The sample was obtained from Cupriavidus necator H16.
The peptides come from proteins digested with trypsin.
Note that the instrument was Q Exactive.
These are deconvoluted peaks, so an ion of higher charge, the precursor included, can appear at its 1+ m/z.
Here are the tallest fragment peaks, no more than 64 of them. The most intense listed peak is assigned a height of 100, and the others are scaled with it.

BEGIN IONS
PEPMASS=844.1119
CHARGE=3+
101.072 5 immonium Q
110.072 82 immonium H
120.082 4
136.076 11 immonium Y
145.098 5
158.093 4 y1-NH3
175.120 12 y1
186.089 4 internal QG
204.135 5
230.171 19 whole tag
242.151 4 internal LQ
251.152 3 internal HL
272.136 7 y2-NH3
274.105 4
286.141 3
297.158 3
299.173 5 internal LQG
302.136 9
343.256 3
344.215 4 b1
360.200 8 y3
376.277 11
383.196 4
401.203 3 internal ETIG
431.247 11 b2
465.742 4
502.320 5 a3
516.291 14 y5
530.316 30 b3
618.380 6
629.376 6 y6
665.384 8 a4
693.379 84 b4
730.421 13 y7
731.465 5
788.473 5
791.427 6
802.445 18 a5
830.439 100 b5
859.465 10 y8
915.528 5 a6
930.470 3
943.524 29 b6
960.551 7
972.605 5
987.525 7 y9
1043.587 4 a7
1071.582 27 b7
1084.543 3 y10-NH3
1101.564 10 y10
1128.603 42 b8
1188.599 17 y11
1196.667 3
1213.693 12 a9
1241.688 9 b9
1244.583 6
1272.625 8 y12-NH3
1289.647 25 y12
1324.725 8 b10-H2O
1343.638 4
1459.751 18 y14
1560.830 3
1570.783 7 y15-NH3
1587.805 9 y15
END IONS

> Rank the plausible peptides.
(+229.16)-NSVYHLQGITSNQETIGVANR
How sure: 99%

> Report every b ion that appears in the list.
b1, b2, b3, b4, b5, b6, b7, b8 and b9.